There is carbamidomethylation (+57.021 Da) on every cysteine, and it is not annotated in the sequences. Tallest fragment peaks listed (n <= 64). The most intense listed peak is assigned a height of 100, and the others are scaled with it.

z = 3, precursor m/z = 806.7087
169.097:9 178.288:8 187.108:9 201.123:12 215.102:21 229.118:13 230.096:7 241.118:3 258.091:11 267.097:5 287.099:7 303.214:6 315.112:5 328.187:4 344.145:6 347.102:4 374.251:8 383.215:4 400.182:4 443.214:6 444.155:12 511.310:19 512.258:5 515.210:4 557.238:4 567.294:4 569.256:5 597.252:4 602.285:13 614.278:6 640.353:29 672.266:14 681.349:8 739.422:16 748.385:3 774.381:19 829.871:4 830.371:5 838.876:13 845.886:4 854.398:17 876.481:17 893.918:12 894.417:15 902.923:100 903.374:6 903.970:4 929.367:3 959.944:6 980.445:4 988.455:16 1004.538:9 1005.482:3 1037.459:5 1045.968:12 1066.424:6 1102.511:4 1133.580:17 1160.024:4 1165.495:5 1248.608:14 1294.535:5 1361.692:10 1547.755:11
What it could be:
* VDLDGNPCGELDEQHVEHARK: 99%
Chemical formula: C99H156N32O37S
Error: +0.5 ppm
Bonds covered: 18 of 20
Source protein: RNA chaperone ProQ (proQ, Q8XCM4)
Protein's organism: Escherichia coli
Neutral mass: 2417.104 Da
Order taken from the database: G9-E10, R20-K21
Labelled peaks: 303.214 y2, 374.251 y3, 511.310 y4, 640.353 y5, 739.422 y6, 876.481 y7, 1004.538 y8, 1133.580 y9, 567.294 y9++, 1248.608 y10, 1361.692 y11, 681.349 y11++, 1547.755 y13, 774.381 y13++, 854.398 y14++, 902.923 y15++, 959.944 y16++, 988.455 y17++, 1045.968 y18++, 1102.511 y19++, 1160.024 y20++, 215.102 b2, 328.187 b3, 443.214 b4, 614.278 b6, 845.886 y14-NH3++, 893.918 y15-H2O++, 894.417 y15-NH3++, 1037.459 y18-NH3++, 597.252 b6-NH3, 187.108 a2, 201.123 internal DL-CO, 229.118 internal DL, 230.096 internal PC-CO, 258.091 internal PC, 287.099 internal DGN, 315.112 internal PCG, 344.145 internal DLD, 347.102 internal CGE, 400.182 internal LDGN, 444.155 internal PCGE, 557.238 internal PCGEL, 672.266 internal PCGELD

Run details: Organism(s): Escherichia coli. Conditions of this sample: run type: fraction series; strain: K12; material: affinity pull-down eluate from cell lysate; genotype: SPA-tagged nusG; treatment: anti-FLAG pull-down, bait NusG; extract: sulfo-SDA crosslinked tryptic peptides, peptide size exclusion fraction; fraction: SEC fraction 08. Proteins were cut into peptides with trypsin. These spectra were measured on Orbitrap Fusion Lumos.